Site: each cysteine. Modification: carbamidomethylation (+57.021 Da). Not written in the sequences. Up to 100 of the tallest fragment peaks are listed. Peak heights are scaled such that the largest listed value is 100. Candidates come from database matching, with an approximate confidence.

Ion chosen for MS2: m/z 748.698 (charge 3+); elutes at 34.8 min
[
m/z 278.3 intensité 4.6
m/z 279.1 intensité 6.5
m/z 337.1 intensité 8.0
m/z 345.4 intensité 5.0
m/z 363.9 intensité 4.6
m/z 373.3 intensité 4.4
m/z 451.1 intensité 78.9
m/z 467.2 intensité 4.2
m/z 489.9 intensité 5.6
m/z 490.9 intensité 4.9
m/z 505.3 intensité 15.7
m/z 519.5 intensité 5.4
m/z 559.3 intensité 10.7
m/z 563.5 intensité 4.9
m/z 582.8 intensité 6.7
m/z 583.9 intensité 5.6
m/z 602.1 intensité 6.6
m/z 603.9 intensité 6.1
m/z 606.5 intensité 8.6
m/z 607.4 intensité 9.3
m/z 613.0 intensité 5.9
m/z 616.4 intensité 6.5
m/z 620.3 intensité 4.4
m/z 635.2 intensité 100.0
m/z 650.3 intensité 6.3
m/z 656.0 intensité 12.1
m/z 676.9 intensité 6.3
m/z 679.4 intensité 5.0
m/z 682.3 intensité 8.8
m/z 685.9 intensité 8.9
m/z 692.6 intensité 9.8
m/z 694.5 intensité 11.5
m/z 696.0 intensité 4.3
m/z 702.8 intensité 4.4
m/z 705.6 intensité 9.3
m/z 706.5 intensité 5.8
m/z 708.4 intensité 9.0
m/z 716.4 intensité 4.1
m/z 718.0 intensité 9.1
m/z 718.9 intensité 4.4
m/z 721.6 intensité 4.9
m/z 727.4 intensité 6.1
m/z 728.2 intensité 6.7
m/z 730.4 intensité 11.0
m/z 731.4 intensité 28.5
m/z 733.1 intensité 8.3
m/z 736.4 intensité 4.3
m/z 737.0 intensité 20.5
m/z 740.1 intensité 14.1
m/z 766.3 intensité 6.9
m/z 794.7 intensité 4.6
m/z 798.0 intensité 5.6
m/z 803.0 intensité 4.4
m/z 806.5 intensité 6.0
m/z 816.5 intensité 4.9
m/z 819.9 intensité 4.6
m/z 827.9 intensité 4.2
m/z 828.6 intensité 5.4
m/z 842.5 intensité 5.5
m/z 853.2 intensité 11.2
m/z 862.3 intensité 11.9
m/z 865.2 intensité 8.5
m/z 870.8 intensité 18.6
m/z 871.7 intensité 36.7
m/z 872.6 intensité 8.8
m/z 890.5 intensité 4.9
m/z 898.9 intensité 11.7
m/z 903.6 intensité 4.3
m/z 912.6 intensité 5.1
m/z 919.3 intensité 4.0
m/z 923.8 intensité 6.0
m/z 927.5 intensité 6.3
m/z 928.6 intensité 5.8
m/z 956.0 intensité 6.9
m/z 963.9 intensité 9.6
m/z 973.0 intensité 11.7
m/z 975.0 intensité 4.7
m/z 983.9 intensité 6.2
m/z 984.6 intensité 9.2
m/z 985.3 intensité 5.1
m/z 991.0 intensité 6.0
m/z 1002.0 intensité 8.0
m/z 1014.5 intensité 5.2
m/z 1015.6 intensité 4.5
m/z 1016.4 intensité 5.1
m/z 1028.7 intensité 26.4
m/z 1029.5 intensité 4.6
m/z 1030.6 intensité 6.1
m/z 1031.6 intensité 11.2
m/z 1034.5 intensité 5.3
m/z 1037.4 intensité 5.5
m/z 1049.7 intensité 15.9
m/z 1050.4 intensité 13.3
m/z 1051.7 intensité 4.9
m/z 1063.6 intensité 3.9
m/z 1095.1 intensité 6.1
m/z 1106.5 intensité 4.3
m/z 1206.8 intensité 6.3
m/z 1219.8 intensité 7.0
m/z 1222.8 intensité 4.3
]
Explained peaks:
278.3  y2
505.3  y4
606.5  y5
705.6  y6
806.5  y7
603.9  y11++
898.9  y16++
1028.7  y19++
870.8  b17++
1049.7  b20++
682.3  a7
Ranking:
1) TSSGDFDKTVGVDETVTNLMK	99%
Molecular formula: C94H154N24O37S
Explained intensity: 14%
Organism: Trypanosoma brucei
Observed mass: 2243.072 Da

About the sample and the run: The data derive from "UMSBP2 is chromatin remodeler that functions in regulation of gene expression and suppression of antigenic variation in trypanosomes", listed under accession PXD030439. The sample was prepared from Trypanosoma brucei. Recorded for this sample: material: cell lysate; treatment: affinity pull-down with TbUMSBP2 bait; extract: high-salt eluate, SDS-PAGE gel band, tryptic digest. Proteolysis: trypsin. The spectra come from LTQ Orbitrap, and fragmentation was by CID. MS2 resolution: low (0.5 m/z tolerance).